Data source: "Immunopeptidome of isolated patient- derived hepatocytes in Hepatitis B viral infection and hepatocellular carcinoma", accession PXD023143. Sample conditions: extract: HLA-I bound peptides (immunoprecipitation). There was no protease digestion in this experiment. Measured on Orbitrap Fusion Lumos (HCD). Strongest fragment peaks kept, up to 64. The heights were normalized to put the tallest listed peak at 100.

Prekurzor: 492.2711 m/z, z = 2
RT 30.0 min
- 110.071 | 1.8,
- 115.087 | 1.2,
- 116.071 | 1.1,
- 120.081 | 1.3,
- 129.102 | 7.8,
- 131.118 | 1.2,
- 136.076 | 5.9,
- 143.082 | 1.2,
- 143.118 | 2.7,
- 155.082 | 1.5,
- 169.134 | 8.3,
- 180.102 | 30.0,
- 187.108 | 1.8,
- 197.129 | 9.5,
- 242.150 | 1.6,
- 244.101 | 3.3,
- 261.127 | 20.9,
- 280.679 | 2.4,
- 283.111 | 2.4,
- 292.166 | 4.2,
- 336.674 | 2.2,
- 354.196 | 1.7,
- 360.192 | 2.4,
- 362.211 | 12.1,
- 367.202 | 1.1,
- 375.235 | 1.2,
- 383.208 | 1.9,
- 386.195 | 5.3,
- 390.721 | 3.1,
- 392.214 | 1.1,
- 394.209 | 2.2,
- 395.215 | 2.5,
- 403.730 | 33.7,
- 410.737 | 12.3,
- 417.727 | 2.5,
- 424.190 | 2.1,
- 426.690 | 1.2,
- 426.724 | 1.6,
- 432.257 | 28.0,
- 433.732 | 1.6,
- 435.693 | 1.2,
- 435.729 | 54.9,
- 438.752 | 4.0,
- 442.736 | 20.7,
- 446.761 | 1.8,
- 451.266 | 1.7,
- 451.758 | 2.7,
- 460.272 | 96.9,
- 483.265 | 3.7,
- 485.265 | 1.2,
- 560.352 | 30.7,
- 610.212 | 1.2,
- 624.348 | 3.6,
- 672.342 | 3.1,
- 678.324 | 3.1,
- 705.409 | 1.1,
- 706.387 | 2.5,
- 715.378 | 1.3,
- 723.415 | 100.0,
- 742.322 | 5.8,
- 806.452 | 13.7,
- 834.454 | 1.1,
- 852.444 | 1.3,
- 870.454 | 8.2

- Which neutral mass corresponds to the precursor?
  It comes to 982.528 Da, via (m/z − 1.00728) × 2.

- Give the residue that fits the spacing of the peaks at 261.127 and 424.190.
  Between the peaks lies a gap of 163.063, matching tyrosine (Y), for which the residue mass is 163.063.

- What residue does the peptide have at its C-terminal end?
  Valine, written V.

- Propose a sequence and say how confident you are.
  IM[Oxidation]YKGRTV - 99%

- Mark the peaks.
  immonium Y = 136.076, b2-CH4SO = 197.129, b2 = 261.127, y5++ = 280.679, internal YK = 292.166, b3-CH4SO = 360.192, y6++ = 362.211, y3 = 375.235, b6++ = 383.208, y7-CH4SO++ = 403.730, b3 = 424.190, y7-H2O++ = 426.724, y4 = 432.257, b7++ = 433.732, y7++ = 435.729, precursor-CH4SO++ = 460.272, precursor-H2O++ = 483.265, y5 = 560.352, y6-H2O = 705.409, y6-NH3 = 706.387, y6 = 723.415, y7-CH4SO = 806.452, y7-H2O = 852.444, y7 = 870.454